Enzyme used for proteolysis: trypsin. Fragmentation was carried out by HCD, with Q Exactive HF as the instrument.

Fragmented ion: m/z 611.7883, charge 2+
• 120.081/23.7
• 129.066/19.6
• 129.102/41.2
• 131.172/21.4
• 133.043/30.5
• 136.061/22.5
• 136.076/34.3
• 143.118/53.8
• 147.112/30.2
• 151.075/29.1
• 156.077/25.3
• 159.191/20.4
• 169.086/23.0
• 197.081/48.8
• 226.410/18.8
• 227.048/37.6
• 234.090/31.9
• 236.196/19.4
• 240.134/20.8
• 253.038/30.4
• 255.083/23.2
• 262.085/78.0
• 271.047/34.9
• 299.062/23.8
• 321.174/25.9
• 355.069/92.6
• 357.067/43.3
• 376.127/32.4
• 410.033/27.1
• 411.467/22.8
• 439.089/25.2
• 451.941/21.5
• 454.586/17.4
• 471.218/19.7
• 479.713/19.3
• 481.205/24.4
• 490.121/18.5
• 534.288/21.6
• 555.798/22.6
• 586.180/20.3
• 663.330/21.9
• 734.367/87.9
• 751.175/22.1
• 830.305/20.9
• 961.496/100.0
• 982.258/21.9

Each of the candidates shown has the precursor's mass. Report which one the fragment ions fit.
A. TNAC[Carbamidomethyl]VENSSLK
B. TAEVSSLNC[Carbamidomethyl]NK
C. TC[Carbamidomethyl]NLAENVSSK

TC[Carbamidomethyl]NLAENVSSK (C).

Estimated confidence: 99%
Interpreted peaks: 961.496 y9; 734.367 y7; 262.085 b2; 129.102 y1-18; 376.127 b3; 234.090 a2; 133.043 imm. C(cam); 147.112 y1; 321.174 y3; 663.330 y6; 534.288 y5